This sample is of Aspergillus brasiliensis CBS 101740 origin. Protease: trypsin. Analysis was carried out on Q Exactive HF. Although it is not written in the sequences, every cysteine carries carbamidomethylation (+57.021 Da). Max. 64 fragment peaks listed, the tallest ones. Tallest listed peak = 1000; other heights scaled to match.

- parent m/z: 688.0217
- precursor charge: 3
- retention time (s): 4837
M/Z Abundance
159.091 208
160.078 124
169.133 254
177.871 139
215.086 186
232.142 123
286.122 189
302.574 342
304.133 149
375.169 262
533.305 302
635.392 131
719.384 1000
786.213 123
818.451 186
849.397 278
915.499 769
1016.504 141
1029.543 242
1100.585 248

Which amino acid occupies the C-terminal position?
Arginine, i.e. R.

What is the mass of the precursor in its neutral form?
2061.043 Da = 3 × (m/z − 1.00728).

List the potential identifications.
MTAAVGGNFIANPVWSTLGR
Posterior probability: 0.99
Close rivals: none

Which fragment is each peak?
imm W 159.091, b2-H2O 215.086, y2 232.142, b3-H2O 286.122, b3 304.133, b4 375.169, y5 533.305, y6 719.384, y7 818.451, b9 849.397, y8 915.499, y9 1029.543, y10 1100.585

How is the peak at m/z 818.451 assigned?
m/z 818.451 represents y7, namely the last 7 residues (VWSTLGR), charge 1+.

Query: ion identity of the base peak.
m/z: 719.384 | Ion: y6 | Description: the last 6 residues (WSTLGR), charge 1+